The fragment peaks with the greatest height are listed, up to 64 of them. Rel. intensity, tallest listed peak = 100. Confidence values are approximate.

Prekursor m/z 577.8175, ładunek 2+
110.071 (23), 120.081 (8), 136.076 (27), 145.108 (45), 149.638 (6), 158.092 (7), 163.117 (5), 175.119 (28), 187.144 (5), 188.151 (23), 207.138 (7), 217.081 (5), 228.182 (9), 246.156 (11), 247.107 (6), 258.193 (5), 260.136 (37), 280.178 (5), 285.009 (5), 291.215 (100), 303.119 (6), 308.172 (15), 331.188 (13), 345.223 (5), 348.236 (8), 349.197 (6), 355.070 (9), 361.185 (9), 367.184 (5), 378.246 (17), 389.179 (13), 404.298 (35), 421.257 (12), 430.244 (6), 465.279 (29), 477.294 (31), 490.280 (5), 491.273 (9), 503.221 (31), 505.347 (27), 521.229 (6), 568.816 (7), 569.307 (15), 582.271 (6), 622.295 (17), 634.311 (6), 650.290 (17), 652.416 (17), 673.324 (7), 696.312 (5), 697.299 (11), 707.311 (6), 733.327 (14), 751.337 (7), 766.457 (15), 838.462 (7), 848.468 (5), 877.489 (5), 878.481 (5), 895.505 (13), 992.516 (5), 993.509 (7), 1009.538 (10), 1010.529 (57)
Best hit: [iTRAQ4plex]-DENFTLK[iTRAQ4plex]
Probability correct: 0.99
Modifications: an iTRAQ 4-plex tag on the N-terminus and an iTRAQ 4-plex tag on K7
Elemental formula: C46[13C]6H83N11[15N]2O16
Monoisotopic mass: 1153.6223 Da
Bond coverage: 6 of 6
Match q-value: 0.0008
From protein: Peptidyl-prolyl cis-trans isomerase F, mitochondrial (Ppif, Q99KR7)
Protein positions: 126-132
Organism: Mus musculus
Neutral mass: 1153.620 Da
Assigned peaks: y1 (291.215); y2 (404.298); y3 (505.347); y4 (652.416); y5 (766.457); y6 (895.505); b1 (260.136); b2 (389.179); b3 (503.221); b4 (650.290); b5 (751.337); y6-H2O (877.489); y6-NH3 (878.481); b5-H2O (733.327); a2 (361.185); a4 (622.295); precursor-H2O²⁺ (568.816); precursor-NH3²⁺ (569.307); imm(F) (120.081); intact tag (145.108)

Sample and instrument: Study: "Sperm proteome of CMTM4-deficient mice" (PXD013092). Sample: Mus musculus. Recorded for this sample: material: sperm; itraq mix: Cmtm4 knockout and wild type. The digest was prepared with trypsin. MS used: Q Exactive.